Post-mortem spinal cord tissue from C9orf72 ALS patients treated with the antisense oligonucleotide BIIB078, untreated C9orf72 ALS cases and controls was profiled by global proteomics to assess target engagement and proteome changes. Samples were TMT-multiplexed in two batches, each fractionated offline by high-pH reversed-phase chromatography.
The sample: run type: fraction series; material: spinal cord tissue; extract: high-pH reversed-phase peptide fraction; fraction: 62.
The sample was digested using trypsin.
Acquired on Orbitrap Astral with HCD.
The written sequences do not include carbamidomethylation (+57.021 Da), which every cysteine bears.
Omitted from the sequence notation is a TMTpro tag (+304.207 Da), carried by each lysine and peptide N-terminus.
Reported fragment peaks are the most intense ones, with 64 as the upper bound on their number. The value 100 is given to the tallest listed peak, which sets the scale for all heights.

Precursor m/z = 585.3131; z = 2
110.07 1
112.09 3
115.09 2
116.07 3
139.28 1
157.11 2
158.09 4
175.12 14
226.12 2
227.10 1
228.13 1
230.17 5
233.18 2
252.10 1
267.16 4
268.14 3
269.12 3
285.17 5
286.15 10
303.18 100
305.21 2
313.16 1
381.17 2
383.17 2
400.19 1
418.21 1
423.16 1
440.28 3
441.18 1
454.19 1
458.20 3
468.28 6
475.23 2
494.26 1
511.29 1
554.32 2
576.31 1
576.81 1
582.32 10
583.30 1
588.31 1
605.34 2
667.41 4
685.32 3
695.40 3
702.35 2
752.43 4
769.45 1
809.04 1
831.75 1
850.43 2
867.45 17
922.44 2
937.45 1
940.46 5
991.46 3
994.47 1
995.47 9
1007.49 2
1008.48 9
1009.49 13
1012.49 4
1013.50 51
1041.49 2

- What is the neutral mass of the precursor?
  1168.612 Da = 2 × (m/z − 1.00728).

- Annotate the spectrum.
  175.12 y1 +R
303.18 y2 +Q
475.23 y4 +GD
588.31 y5 +I
702.35 y6 +N
468.28 b1 +Y
582.32 b2 +N
695.40 b3 +I
752.43 b4 +G
867.45 b5 +D
157.11 y1-H2O
158.09 y1-NH3
285.17 y2-H2O
286.15 y2-NH3
400.19 y3-H2O
458.20 y4-NH3
685.32 y6-NH3
850.43 b5-NH3
440.28 a1
554.32 a2
667.41 a3
576.31 parent-H2O(2+)
228.13 int. NI
112.09 imm R-NH3
305.21 cleaved tag
576.81 parent-H2O(2+)+i

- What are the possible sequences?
  1. YNIGDQR - 99%

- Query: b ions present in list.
  b1, b2, b3, b4 and b5.